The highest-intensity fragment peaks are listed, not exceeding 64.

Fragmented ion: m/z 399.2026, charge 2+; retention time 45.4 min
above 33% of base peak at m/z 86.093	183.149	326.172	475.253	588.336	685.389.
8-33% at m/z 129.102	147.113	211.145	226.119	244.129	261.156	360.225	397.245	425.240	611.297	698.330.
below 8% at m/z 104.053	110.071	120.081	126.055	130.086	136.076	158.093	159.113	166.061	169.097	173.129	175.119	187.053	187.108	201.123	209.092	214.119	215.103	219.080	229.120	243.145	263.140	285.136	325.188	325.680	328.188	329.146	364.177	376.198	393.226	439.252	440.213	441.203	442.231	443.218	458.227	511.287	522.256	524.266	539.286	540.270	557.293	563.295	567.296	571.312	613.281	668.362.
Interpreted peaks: y1 (175.119); y3 (393.226); y4 (524.266); y5 (611.297); y6 (698.330); b2 (187.108); y1-NH3 (158.093); y3-NH3 (376.198); b2-H2O (169.097); a2 (159.113); imm M (104.053); imm F (120.081)
Assignment: VSSMFAR (prob. 0.90)
Theoretical neutral mass: 796.3902 Da
Precursor mass error: +0.6 ppm
Matched intensity: 9%
Backbone bonds with an ion: 5 of 6
Precursor neutral mass: 796.391 Da
Residues whose order the peaks leave open: F5-A6

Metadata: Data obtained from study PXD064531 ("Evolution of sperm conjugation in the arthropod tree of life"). Sample conditions: organism: Cuerna striata; material: spermatostyles (pooled from several males); extract: SDS-PAGE gel slice, in-gel tryptic digest; fraction: gel slice 4. The protein sample was treated with trypsin for digestion. These spectra were measured on Orbitrap Fusion Lumos.